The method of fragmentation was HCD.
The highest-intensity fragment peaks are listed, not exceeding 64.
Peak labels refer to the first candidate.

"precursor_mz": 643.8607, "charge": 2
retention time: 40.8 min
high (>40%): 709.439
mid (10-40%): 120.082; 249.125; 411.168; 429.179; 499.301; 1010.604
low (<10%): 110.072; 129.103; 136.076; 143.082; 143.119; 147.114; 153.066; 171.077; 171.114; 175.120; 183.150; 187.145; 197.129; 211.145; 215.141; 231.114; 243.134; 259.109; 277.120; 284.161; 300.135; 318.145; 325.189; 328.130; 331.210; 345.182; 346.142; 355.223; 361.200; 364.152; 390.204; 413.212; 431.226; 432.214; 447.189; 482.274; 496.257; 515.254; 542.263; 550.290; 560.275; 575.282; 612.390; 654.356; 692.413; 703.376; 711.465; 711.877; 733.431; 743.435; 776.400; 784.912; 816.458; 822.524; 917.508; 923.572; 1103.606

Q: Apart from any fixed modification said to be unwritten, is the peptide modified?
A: No reportable modification.

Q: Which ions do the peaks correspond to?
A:
mz,ion
709.439,y6
249.125,a2
499.301,y4
1010.604,y9
120.082,imm F
822.524,y7
447.189,b4-H2O
923.572,y8
277.120,b2
259.109,b2-H2O
346.142,b3-H2O
482.274,y4-NH3
175.120,y1
355.223,y6^2+
612.390,y5
692.413,y6-NH3
560.275,b5-H2O
215.141,internal-TL
187.145,internal-TL-CO
183.150,internal-LP-CO
211.145,internal-LP
197.129,internal-TL-H2O
364.152,b3
325.189,internal-LPN

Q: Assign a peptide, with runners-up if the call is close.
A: EFSTLPLPNLR (0.99)

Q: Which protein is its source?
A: Receptor tyrosine-protein kinase erbB-3 (ERBB3, P21860), residues 93 to 103.